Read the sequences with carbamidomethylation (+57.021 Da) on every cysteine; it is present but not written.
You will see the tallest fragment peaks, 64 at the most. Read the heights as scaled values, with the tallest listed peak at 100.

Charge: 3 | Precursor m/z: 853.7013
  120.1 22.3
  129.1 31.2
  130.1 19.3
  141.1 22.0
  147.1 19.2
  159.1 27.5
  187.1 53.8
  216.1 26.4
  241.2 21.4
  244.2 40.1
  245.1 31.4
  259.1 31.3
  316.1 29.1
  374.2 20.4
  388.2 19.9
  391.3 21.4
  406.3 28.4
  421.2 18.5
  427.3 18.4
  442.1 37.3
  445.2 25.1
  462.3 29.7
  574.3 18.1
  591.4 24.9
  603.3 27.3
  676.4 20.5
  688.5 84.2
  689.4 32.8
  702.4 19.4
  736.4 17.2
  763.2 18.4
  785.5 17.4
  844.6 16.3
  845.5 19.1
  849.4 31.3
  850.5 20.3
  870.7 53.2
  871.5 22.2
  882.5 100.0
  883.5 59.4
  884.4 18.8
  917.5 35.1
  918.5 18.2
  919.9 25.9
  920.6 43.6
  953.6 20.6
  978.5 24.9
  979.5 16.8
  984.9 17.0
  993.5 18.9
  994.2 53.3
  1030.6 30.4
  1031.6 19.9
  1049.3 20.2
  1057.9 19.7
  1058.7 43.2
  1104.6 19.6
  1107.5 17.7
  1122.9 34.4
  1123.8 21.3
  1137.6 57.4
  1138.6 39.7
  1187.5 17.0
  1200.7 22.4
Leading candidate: ADEEEFVSERDDPSAPGHEWEK (99%)
Intensity explained: 38%
Cleavages seen: 13 of 21
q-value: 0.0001
Source protein: Clathrin light chain (A0A913XW21)
Protein positions: 141-162
Protein's organism: Exaiptasia diaphana
Precursor neutral mass: 2558.082 Da
Residues whose order the peaks leave open: A1-D2, S8-D12, P13-S14, G17-H18, W20-E21
Peak assignments:
imm. F: 120.1
y1-H2O: 129.1
y1: 147.1
b2: 187.1
b3: 316.1
b4: 445.2
y3: 462.3
b5: 574.3
y4: 591.4
y6: 785.5
y15^2: 870.7
y7: 882.5
y7 isotope: 883.5
y16^2: 919.9
y8: 953.6
y17^2: 993.5
y18^2: 1057.9
y19^2: 1122.9
y10: 1137.6
y10 isotope: 1138.6

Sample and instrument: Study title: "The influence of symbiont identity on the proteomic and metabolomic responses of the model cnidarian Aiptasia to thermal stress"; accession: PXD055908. Source species: Exaiptasia diaphana. Conditions of this sample: material: host tissue fraction (symbionts removed). Proteins were proteolysed with trypsin. Fragment spectra were generated by HCD and measured on Orbitrap Fusion Lumos. Fragments were measured at unit resolution, so match them within 0.5 m/z.